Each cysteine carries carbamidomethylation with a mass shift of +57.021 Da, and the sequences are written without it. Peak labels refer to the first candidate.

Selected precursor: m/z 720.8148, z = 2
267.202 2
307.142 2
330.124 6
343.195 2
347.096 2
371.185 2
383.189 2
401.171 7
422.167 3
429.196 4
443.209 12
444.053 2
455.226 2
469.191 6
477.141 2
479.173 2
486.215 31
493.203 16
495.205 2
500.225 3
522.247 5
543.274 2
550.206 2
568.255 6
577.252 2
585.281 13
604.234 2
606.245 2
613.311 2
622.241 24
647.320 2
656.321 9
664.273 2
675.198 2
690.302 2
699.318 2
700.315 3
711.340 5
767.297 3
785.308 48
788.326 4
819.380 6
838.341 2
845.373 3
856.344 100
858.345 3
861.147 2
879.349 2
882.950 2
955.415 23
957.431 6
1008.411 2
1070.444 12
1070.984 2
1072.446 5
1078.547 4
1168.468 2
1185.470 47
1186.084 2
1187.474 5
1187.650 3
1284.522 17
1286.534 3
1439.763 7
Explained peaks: 307.142 is y2, 422.167 is y3, 493.203 is y4, 622.241 is y5, 785.308 is y6, 856.344 is y7, 955.415 is y8, 1070.444 is y9, 1185.470 is y10, 1284.522 is y11, 371.185 is b3, 486.215 is b4, 585.281 is b5, 656.321 is b6, 819.380 is b7, 604.234 is y5-H2O, 767.297 is y6-H2O, 838.341 is y7-H2O, 343.195 is a3, 429.196 is VDDV internal, 479.173 is YEAD internal
First choice: [+43.0058]-LVDDVAYEADCK
Posterior probability: 85%
Calculated mass: 1439.6239 Da; Precursor mass error: -6.1 ppm; Explained intensity: 72%; Cleavages seen: 10 of 11; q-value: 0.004; Source protein: Translationally-controlled tumor protein homolog (PDIGIT_LOCUS9633, A0A9W4XQ00); Residues: 61-72; Species: Periconia digitata; Order taken from the database: C11-K12

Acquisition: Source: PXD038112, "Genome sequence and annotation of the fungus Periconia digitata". Biological source: Periconia digitata. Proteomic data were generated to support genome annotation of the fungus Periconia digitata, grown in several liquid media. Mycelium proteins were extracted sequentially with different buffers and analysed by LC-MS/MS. The sample: strain: Y3 (CNCM I-4278); material: mycelium. enzyme=trypsin. Instrument | timsTOF Pro.